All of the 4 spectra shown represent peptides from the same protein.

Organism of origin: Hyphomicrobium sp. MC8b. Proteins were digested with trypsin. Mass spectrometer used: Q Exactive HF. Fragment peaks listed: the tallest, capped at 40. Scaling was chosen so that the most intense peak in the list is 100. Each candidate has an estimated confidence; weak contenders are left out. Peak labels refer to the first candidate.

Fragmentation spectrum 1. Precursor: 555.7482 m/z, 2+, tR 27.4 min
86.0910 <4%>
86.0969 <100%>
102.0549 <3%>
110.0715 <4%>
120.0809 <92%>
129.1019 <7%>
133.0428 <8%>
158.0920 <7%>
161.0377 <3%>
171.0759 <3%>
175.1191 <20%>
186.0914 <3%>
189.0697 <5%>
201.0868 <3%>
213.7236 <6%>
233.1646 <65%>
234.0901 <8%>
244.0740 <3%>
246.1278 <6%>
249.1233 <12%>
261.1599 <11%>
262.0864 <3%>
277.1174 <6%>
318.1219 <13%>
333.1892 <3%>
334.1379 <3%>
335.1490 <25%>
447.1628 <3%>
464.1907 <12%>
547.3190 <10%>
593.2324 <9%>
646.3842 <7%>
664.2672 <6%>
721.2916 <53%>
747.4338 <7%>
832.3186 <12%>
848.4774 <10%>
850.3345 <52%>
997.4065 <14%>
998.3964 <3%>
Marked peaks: imm. L/I 86.10; imm. E 102.05; imm. F 120.08; imm. C(cam) 133.04; y1-NH3 158.09; y1 175.12; int(AE) 201.09; a2 233.16; int(FE-CO) 249.12; b2 261.16; int(FE) 277.12; y2-NH3 318.12; int(FEG) 334.14; y2 335.15; y3-NH3 447.16; y3 464.19; y4 593.23; y5 664.27; y6 721.29; y7-H2O 832.32; y7 850.33; y8 997.41
Call: IFEGAEEC(+57.02)R
Probability: 0.99

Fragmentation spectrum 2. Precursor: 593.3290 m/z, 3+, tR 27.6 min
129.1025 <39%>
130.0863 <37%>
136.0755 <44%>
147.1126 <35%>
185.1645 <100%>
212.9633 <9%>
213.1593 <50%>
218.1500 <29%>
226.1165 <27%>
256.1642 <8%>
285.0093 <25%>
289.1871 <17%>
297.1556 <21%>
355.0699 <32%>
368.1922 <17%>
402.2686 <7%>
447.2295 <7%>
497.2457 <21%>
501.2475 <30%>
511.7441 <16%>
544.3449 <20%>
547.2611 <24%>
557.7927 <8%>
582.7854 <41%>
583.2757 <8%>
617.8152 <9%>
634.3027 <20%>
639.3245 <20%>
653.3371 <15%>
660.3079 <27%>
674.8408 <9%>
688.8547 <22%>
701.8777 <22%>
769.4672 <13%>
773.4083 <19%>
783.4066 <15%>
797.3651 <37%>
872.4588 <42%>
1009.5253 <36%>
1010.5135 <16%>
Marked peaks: y1-H2O 129.10; y1-NH3 130.09; imm. Y 136.08; y1 147.11; a2 185.16; b2 213.16; y2 218.15; int(PQ) 226.12; int(AAL) 256.16; y3 289.19; int(PQA) 297.16; int(PQAA) 368.19; y4 402.27; int(PGRAD) 497.25; y6 544.34; b11++ 617.82; int(PGRADH) 634.30; b12++ 653.34; b13++ 688.85; y14++ 701.88; y8 769.47; y15++ 783.41; b8 872.46; b9 1009.53
Call: VIYPGRADHPQAALAAK
Probability: 0.99

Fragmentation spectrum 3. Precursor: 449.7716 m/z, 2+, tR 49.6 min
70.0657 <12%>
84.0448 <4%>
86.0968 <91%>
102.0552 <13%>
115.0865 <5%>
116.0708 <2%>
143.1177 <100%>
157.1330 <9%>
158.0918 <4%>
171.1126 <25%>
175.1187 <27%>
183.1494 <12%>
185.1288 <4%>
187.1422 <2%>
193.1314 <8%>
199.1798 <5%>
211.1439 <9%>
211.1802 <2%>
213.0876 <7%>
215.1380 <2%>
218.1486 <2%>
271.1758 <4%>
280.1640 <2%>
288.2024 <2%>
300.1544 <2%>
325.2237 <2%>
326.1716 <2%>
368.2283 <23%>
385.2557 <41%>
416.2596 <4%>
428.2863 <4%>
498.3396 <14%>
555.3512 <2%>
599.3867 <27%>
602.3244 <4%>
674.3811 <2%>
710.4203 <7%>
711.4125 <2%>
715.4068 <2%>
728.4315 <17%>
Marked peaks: imm. P 70.07; imm. E-H2O 84.04; imm. L/I 86.10; imm. E 102.06; a2 143.12; y1-NH3 158.09; b2 171.11; y1 175.12; int(LP-CO) 183.15; int(TL-CO) 187.14; int(LP) 211.14; int(TL) 215.14; y2-NH3 271.18; y2 288.20; b3 300.15; y3-NH3 368.23; y3 385.26; y4 498.34; y5 599.39; y6-H2O 710.42; y6 728.43
Call: GLETLPIR
Probability: 0.99

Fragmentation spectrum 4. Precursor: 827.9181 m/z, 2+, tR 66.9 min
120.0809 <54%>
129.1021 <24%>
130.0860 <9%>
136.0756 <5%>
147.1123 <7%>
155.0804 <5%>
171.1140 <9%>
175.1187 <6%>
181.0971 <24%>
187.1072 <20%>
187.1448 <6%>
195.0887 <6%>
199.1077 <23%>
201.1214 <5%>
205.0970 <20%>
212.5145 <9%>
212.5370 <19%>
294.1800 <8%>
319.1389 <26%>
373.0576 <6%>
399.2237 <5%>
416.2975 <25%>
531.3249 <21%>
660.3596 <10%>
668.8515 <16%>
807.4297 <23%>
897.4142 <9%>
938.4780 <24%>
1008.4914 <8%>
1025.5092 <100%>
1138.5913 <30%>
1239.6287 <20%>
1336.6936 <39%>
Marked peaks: imm. F 120.08; y1-H2O 129.10; y1-NH3 130.09; y1 147.11; int(PT-CO) 171.11; int(PT-H2O) 181.10; int(PT) 199.11; int(IS) 201.12; b2 205.10; b3 319.14; int(PTIS) 399.22; y3 416.30; y4 531.32; y5 660.36; y11++ 668.85; y6 807.43; y7 938.48; y8-NH3 1008.49; y8 1025.51; y9 1138.59; y10 1239.63; y11 1336.69
Call: FGNPTISMFEDRLK
Probability: 0.99

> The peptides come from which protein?
O-succinylhomoserine sulfhydrylase (metZ, A0A1I7MTH9, Hyphomicrobium facile).

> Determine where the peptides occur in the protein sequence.
FGNPTISMFEDRLK (67-80), IFEGAEECR (81-89), GLETLPIR (262-269), VIYPGRADHPQAALAAK (293-309).

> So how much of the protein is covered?
48 of 403 amino acid residues (12%).